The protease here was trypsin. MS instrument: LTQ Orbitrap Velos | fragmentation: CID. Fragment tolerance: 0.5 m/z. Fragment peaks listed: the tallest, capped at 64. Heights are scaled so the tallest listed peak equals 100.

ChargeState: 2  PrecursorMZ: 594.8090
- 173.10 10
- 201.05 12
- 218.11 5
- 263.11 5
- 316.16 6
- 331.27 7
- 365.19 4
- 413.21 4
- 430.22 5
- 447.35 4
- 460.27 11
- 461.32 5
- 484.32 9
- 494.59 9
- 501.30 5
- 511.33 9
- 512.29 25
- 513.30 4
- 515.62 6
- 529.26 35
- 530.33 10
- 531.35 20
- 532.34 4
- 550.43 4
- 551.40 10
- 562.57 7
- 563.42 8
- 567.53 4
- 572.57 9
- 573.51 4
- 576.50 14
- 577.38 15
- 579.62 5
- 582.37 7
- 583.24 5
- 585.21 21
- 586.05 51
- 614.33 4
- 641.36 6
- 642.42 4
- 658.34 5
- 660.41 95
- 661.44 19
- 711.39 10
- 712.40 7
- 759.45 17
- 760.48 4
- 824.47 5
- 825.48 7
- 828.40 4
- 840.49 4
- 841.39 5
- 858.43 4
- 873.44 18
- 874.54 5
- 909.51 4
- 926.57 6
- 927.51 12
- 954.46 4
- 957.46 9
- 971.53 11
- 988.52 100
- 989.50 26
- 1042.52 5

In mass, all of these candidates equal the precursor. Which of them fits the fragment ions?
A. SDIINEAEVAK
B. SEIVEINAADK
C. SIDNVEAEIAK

Answer: C
Count of matched b and y ions: 7 for A, 6 for B and 18 for C.

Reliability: high
Assigned peaks:
ion	m/z
a2	173.10
b2	201.05
y2	218.11
b3	316.16
y3	331.27
b4-17	413.21
b4	430.22
y4	460.27
a5	501.30
b5-18	511.33
b5-17	512.29
b5	529.26
b5+i	530.33
y5	531.35
y5+i	532.34
y10(2+)	551.40
precursor-18(2+)	586.05
b6-17	641.36
b6	658.34
y6	660.41
y6+i	661.44
b7-18	711.39
y7	759.45
y7+i	760.48
b8-18	840.49
b8-17	841.39
b8	858.43
y8	873.44
y8+i	874.54
b9-17	954.46
b9	971.53
y9	988.52
y9+i	989.50
b10	1042.52